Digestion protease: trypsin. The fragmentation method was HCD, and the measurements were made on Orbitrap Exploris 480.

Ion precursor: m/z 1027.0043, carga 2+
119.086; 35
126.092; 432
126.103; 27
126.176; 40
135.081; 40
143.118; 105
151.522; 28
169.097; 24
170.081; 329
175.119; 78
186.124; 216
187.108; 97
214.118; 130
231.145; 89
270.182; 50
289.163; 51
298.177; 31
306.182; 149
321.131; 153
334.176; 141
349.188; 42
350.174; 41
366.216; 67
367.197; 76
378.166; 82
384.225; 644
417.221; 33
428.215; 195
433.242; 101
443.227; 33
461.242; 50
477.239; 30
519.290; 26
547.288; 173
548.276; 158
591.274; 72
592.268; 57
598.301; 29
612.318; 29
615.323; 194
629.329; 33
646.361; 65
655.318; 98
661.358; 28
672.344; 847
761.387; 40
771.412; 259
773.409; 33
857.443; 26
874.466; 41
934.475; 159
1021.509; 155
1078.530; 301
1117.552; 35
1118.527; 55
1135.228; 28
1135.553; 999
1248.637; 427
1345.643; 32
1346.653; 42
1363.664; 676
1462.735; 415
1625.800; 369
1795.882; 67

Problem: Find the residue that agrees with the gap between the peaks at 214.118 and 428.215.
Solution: The peaks are 214.097 apart, matching lysine (K) with malonylation with residue mass 214.095.

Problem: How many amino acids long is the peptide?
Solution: A total of 18 residues.

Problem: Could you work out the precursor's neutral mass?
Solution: It comes to 2051.994 Da, via (m/z − 1.00728) × 2.

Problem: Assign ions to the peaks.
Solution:
- 175.119: y1 +R
- 289.163: y2 +N
- 417.221: y3 +Q
- 615.323: y5 +PT
- 672.344: y6 +G
- 771.412: y7 +V
- 934.475: y8 +Y
- 1021.509: y9 +S
- 1078.530: y10 +G
- 1135.553: y11 +G
- 1248.637: y12 +L
- 1363.664: y13 +D
- 1462.735: y14 +V
- 1625.800: y15 +Y
- 214.118: b2 +NV
- 428.215: b3 +K[Malonyl]
- 591.274: b4 +Y
- 598.301: y5-17
- 655.318: y6-17
- 1118.527: y11-17
- 1345.643: y13-18
- 186.124: a2
- 350.174: int(SYV)
- 378.166: int(K[Malonyl]Y)
- 477.239: int(VK[Malonyl]Y)
- 1346.653: y13-18 isotope

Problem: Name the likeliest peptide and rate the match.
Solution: NVK[Malonyl]YVDLGGSYVGPTQNR (secure)